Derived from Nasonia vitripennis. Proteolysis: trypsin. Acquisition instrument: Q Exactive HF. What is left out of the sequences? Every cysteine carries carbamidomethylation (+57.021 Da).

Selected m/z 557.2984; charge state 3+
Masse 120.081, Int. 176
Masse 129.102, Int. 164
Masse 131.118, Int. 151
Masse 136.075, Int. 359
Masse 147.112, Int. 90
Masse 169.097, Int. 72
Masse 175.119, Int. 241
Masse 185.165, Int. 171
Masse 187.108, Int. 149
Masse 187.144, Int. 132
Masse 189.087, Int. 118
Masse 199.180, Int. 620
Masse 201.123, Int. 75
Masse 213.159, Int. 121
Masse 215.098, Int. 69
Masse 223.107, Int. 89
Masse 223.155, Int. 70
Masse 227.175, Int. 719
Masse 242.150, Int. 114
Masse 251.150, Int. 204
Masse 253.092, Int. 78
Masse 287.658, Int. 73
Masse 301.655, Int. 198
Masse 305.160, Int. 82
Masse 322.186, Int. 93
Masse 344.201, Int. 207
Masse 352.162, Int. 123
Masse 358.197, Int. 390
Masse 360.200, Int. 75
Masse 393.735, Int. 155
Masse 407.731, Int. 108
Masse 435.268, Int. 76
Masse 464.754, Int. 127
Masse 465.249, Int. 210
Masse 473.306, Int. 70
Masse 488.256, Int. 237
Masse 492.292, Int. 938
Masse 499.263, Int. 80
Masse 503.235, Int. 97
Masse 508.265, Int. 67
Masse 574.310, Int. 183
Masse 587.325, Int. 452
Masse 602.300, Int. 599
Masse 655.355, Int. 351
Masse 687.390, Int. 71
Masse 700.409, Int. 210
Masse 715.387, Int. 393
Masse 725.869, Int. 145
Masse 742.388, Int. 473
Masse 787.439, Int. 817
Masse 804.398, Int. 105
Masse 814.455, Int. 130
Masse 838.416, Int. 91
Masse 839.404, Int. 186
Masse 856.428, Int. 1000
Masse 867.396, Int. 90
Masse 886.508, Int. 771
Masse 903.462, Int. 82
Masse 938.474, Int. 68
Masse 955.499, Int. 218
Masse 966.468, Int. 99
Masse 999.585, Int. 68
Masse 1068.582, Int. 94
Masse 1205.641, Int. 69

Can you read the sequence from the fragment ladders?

The precursor ion (m/z 557.2984, charge 3+) has a neutral mass of 1668.873 Da.

From a start of water plus a proton (19.018), the y ions read from the C-terminal end:
y1 175.119: +156.101 = R
y2 322.186: +147.067 = F
y3 435.268: +113.082 = L/I
y4 492.292: +57.024 = G
y5 655.355: +163.063 = Y
y6 742.388: +87.033 = S
y7 856.428: +114.040 = N
y8 955.499: +99.071 = V
y9 1068.582: +113.083 = L/I
y10 1205.641: +137.059 = H
Difference between MH+ and the last y ion: 464.24 = an unread stretch

b ladder as read from the N-terminus, with a proton (1.007) as the base:
b 352.162: +351.155 = an unread stretch
b 465.249: +113.087 = L/I
b 602.300: +137.051 = H
b 715.387: +113.087 = L/I
b 814.455: +99.068 = V

These steps get as far as [gap 351.155]LHLVNSYGLFR, leaving the gaps open. I and L are not distinguished.

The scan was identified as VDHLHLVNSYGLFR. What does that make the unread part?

Gap 351.155 -> VDH (351.154)
Total: 1668.874 Da calculated, 1668.873 Da from the precursor.

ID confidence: firm
Annotation:
175.119  y1
322.186  y2
435.268  y3
492.292  y4
655.355  y5
742.388  y6
856.428  y7
955.499  y8
1068.582  y9
1205.641  y10
352.162  b3
465.249  b4
602.300  b5
301.655  b5 2+
715.387  b6
358.197  b6 2+
814.455  b7
407.731  b7 2+
464.754  b8 2+
508.265  b9 2+
305.160  y2-NH3
838.416  y7-H2O
839.404  y7-NH3
938.474  y8-NH3
499.263  b9-H2O 2+
187.108  a2
574.310  a5
687.390  a6
185.165  internal LV-CO
213.159  internal LV
223.155  internal HL-CO
251.150  internal HL
253.092  internal DH
503.235  internal DHLH
120.081  F immonium
136.075  Y immonium